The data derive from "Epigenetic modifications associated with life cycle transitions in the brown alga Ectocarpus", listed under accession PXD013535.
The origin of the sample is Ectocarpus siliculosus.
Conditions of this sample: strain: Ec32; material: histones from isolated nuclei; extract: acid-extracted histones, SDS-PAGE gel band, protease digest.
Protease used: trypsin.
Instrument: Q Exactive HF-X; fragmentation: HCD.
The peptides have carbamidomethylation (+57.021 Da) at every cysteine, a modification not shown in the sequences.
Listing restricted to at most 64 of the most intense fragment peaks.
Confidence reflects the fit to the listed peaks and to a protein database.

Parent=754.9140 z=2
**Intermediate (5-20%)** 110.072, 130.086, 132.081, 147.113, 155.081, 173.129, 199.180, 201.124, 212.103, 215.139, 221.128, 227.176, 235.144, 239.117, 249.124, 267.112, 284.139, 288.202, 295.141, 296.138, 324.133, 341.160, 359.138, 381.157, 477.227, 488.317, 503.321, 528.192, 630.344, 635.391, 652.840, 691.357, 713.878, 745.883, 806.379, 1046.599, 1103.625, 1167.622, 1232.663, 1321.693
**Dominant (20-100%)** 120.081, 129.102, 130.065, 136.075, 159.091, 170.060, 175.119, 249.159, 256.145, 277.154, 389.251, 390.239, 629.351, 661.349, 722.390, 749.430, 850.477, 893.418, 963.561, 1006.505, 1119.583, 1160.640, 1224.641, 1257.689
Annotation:
mz,ion
147.113,y1
477.227,y5
691.357,y7
806.379,y8
893.418,y9
1006.505,y10
1119.583,y11
1232.663,y12
277.154,b2
390.239,b3
503.321,b4
129.102,y1-H2O
130.086,y1-NH3
249.159,a2
136.075,immonium Y
Ranking: {"LYLLISDTLGSEGK": "secure, 99%"}
Modifications: none | Chemical formula: C68H113N15O23 | Monoisotopic mass: 1507.8134 Da | Matched intensity: 28% | Backbone bonds with an ion: 8 of 13 | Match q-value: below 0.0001 | From protein: Eukaryotic translation initiation factor 3 subunit M (Esi_0073_0140, D7G6E6) | Species: Ectocarpus siliculosus | Order taken from the database: L1-Y2, T8-L9, G10-G13